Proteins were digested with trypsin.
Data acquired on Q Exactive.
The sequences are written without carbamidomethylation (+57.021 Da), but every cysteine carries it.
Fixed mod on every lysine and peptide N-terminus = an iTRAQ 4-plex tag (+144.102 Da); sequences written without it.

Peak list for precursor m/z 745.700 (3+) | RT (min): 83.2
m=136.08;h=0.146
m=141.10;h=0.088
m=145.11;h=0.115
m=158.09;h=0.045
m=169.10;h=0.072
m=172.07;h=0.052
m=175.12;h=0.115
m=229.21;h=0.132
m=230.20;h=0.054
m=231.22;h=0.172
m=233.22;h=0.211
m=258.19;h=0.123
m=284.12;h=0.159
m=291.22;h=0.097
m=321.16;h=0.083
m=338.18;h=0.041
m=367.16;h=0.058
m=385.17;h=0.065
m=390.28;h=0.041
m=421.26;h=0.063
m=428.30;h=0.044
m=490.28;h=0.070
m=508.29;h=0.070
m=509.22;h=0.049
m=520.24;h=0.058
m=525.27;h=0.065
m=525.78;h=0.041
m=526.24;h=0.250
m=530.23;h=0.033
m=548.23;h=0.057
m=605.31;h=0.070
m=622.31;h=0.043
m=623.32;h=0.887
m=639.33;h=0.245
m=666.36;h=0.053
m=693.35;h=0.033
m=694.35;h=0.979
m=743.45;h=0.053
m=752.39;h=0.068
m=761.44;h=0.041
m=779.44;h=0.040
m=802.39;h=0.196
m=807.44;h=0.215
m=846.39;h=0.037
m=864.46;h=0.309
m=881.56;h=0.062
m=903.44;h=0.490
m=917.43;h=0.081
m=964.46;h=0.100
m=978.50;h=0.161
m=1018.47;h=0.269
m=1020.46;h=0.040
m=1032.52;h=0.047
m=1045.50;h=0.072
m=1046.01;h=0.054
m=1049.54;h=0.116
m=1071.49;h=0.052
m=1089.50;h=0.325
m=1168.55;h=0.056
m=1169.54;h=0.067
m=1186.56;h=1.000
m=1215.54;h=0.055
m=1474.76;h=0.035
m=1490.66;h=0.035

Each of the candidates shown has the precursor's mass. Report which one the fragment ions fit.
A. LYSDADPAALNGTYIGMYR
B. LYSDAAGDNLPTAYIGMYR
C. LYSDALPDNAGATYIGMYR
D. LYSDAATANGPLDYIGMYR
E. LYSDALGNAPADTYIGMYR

E, sequence LYSDALGNAPADTYIGMYR. For the b and y ions, the match counts are 11 for A, 10 for B, 12 for C, 11 for D and 18 for E.

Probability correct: 0.99
Marked peaks: 175.12 -> y1; 338.18 -> y2; 526.24 -> y4; 639.33 -> y5; 802.39 -> y6; 903.44 -> y7; 1018.47 -> y8; 1089.50 -> y9; 1186.56 -> y10; 258.19 -> b1; 421.26 -> b2; 508.29 -> b3; 623.32 -> b4; 694.35 -> b5; 807.44 -> b6; 864.46 -> b7; 978.50 -> b8; 1049.54 -> b9; 158.09 -> y1-17; 321.16 -> y2-17; 509.22 -> y4-17; 622.31 -> y5-17; 1071.49 -> y9-18; 1168.55 -> y10-18; 1169.54 -> y10-17; 490.28 -> b3-18; 605.31 -> b4-18; 1032.52 -> b9-17; 230.20 -> a1; 666.36 -> a5; 779.44 -> a6; 141.10 -> internal AP-28; 169.10 -> internal AP; 172.07 -> internal GN; 284.12 -> internal PAD; 385.17 -> internal PADT; 548.23 -> internal PADTY; 136.08 -> Imm-Y; 145.11 -> intact tag